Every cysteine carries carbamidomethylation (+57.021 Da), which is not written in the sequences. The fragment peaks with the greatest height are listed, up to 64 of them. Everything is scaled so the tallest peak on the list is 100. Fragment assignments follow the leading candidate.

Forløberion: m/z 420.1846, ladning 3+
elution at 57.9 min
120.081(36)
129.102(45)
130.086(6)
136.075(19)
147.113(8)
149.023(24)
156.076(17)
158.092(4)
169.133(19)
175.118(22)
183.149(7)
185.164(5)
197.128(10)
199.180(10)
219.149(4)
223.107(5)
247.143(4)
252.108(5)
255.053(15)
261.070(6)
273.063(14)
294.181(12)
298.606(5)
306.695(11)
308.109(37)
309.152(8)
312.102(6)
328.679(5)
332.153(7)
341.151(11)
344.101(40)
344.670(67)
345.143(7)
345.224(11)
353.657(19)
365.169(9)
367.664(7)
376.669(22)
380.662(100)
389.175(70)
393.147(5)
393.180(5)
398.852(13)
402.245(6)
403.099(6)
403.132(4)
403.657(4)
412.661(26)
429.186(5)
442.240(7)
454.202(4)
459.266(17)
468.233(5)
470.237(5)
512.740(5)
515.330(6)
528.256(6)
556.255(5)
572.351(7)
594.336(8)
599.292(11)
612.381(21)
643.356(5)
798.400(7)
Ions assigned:
| m/z | ion |
|---|---|
| 158.09 | y1-NH3 |
| 175.12 | y1 |
| 345.22 | y3 |
| 398.85 | p-CH4SO^3 |
| 442.24 | y4-NH3 |
| 454.20 | y8-H2O^2 |
| 459.27 | y4 |
| 512.74 | y9^2 |
| 556.26 | y10^2 |
| 572.35 | y5 |
Proposed peptide: M[Oxidation]SVEADINGLR plus a calcium ion in place of two protons (+37.947 Da), site not determined
Est. probability: 40%
Observed mass: 1257.532 Da

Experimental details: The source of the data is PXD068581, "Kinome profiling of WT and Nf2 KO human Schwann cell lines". Taxon: Homo sapiens. The sample: strain: hTERT ipn02.3 2lambda Schwann cell line; material: cultured Schwann cells; genotype: NF2 knockout; clone: NF2 knockout clone 3; medium: DMEM with 10% fetal bovine serum; extract: multiplexed kinase inhibitor bead (MIB) enrichment. The peptides result from digestion with trypsin. How were the spectra acquired? On Q Exactive HF, using HCD.